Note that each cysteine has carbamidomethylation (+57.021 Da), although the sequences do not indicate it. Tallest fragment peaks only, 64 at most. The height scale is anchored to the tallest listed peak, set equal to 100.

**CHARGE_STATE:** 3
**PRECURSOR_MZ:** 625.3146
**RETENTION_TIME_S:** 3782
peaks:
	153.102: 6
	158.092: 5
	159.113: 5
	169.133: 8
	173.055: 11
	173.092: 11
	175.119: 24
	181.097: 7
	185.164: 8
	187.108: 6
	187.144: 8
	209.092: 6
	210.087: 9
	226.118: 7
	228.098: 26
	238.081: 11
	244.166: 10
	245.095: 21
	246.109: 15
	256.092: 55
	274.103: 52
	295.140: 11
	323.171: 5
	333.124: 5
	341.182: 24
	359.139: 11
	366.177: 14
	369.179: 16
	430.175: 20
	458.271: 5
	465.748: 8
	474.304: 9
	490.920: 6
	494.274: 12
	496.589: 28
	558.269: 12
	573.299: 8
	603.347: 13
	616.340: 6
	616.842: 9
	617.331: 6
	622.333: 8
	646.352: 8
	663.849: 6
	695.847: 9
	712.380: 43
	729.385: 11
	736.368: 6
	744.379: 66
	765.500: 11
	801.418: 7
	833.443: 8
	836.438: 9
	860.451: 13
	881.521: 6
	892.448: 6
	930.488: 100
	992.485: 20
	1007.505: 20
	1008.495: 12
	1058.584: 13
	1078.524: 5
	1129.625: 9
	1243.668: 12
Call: DGTIPM[+15.9949]NAKPTEEISVR
Certainty: 0.99
Modified residues: oxidation on M6
Elemental formula: C78H132N22O29S
Calculated monoisotopic mass: 1872.9251 Da
Precursor error: -1.7 ppm
Bonds covered: 12 of 16
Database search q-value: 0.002
Specificity: one end was not made by the enzyme
Order not shown by the fragments: D1-G2, T11-E12, I14-V16
Identified fragments: 158.09: y1-NH3; 159.11: internal-SV-CO; 173.06: b2; 175.12: y1; 187.11: internal-SV; 245.10: internal-PM[+15.9949]; 246.11: a3; 256.09: b3-H2O; 274.10: b3; 333.12: internal-M[+15.9949]NA; 359.14: internal-PM[+15.9949]N; 369.18: b4-H2O; 430.18: internal-PM[+15.9949]NA; 465.75: y8 2+; 474.30: y4; 558.27: internal-PM[+15.9949]NAK; 603.35: y5; 622.33: y11 2+; 663.85: y12-CH4SO 2+; 695.85: y12 2+; 712.38: y13-CH4SO 2+; 744.38: y13 2+; 833.44: y7; 930.49: y8; 1058.58: y9; 1129.63: y10; 1243.67: y11

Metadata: Species in the dataset: Alteromonas macleodii and Ruegeria pomeroyi DSS-3. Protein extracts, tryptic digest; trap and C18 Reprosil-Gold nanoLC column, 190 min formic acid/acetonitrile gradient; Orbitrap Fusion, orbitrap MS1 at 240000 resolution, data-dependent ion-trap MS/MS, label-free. Experimental condition: strain: DSS-3; material: cells; medium: acetate. The proteins were cleaved with trypsin. The data come from Orbitrap Fusion.